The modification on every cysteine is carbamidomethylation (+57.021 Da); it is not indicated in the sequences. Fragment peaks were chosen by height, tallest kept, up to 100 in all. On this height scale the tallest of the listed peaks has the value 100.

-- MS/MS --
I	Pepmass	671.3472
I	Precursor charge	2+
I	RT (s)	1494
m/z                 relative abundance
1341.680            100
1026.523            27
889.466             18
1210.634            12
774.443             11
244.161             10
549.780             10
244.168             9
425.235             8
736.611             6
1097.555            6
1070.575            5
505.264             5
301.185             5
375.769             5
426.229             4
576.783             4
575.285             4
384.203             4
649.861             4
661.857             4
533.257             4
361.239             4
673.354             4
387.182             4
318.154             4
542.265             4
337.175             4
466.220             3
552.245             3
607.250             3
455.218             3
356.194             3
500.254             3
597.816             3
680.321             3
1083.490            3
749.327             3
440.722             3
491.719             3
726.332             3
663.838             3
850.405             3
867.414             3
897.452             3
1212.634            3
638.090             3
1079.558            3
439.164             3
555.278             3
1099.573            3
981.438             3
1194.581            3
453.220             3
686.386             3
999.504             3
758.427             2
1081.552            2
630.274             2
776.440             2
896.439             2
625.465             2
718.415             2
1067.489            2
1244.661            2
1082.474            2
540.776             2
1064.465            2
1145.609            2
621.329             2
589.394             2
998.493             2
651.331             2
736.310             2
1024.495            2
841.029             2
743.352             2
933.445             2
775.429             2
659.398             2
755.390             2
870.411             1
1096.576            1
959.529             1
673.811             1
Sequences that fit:
* MLAHN(deam)GEINTIK (0.90)
Monoisotopic mass: 1340.6758 Da; Precursor error: +3.0 ppm; Explained intensity: 47%; Cleavages seen: 8 of 11; From protein: Glutamate synthase [NADPH] large chain (gltB, A0A0H3CDU5); Protein positions: 256-267; Species: Caulobacter vibrioides; Neutral mass: 1340.680 Da; Residues whose order the peaks leave open: G6-I8, I11-K12
Assigned peaks:
y3	361.239
y7	774.443
y8	889.466
y9	1026.523
y10	1097.555
y11	1210.634
b4	453.220
b8	867.414
b9	981.438
b10	1082.474
y10-18	1079.558
y10-17^2+	540.776
b6-18	607.250
b7-18	736.310
b10-18	1064.465
precursor	1341.680

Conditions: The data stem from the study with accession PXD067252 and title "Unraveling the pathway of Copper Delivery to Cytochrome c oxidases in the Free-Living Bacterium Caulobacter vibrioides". The sample comes from Caulobacter vibrioides NA1000. Digestion enzyme: trypsin. Mass spectrometer used: timsTOF Pro.